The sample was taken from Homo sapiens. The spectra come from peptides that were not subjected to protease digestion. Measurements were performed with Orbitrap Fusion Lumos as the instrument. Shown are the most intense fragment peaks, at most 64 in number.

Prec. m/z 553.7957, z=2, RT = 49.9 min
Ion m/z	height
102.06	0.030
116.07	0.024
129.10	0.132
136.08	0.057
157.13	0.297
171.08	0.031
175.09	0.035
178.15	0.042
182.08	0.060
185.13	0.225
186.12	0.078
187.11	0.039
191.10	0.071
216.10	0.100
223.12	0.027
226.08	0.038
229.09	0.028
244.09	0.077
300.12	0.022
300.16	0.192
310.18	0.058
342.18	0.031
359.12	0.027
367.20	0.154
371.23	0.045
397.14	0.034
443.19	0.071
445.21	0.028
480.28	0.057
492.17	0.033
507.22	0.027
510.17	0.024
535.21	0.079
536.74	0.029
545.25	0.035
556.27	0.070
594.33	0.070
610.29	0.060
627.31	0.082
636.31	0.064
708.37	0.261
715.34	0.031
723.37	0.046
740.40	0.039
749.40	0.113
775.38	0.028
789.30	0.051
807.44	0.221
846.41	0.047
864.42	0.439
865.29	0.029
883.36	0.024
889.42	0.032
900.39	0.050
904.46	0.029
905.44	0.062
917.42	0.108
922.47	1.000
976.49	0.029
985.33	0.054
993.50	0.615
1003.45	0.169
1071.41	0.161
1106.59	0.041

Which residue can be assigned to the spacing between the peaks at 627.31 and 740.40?
The separation is 113.09, consistent with leucine or isoleucine (L/I) at residue mass 113.08.

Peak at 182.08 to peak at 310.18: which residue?
Gap 128.10: lysine (K), residue mass 128.09.

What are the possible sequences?
LADVNNIGKY (99%)

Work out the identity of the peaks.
[(136.08, "immonium Y"), (157.13, "a2"), (182.08, "y1"), (185.13, "b2"), (186.12, "GK internal"), (229.09, "NN internal"), (300.16, "b3"), (310.18, "y2"), (342.18, "NNI internal"), (367.20, "y3"), (443.19, "DVNN internal"), (480.28, "y4"), (594.33, "y5"), (610.29, "b6-NH3"), (627.31, "b6"), (708.37, "y6"), (723.37, "b7-NH3"), (740.40, "b7"), (807.44, "y7"), (904.46, "y8-H2O"), (905.44, "y8-NH3"), (922.47, "y8"), (993.50, "y9"), (1106.59, "p")]

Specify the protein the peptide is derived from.
Cytosol aminopeptidase (LAP3, P28838), residues 447 to 456.